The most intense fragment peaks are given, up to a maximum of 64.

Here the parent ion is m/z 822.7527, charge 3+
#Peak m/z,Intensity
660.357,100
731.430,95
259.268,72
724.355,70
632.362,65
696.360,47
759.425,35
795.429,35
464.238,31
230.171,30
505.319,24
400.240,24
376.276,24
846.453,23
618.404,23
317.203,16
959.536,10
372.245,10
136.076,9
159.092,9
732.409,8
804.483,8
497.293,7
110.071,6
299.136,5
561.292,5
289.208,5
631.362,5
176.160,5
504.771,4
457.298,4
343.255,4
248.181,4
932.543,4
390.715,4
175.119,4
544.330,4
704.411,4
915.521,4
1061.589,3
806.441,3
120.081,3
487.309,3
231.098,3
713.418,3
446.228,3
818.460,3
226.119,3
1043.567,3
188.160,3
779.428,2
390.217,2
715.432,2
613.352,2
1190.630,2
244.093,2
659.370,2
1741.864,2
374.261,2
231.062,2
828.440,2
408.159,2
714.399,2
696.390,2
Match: (+229.16)-LNSSTNLTEDDDQWLEK(+229.16) - 0.99
Chemical formula: C100[13C]8H170N24[15N]2O39
Error: +1.4 ppm
Explained intensity: 22%
Bond coverage: 12 of 16
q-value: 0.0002
Organism: Bacillus subtilis
Neutral mass: 2465.236 Da
Stretches of unproven order: T8-D12
Peak assignments: 376.276 [y1], 505.319 [y2], 618.404 [y3], 804.483 [y4], 932.543 [y5], 343.255 [b1], 457.298 [b2], 544.330 [b3], 631.362 [b4], 732.409 [b5], 846.453 [b6], 959.536 [b7], 487.309 [y2-H2O], 915.521 [y5-NH3], 613.352 [b4-H2O], 714.399 [b5-H2O], 828.440 [b6-H2O], 1043.567 [b8-NH3], 704.411 [a5], 818.460 [a6], 159.092 [W immonium], 230.171 [tag ion]

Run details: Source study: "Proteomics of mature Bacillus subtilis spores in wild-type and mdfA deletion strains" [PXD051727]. The sample was obtained from Bacillus subtilis PY79. Conditions of this sample: strain: PY79; material: mature spores; extract: high pH reversed-phase peptide fraction; fraction: 2. The digest was prepared with trypsin. Instrument = Orbitrap Fusion.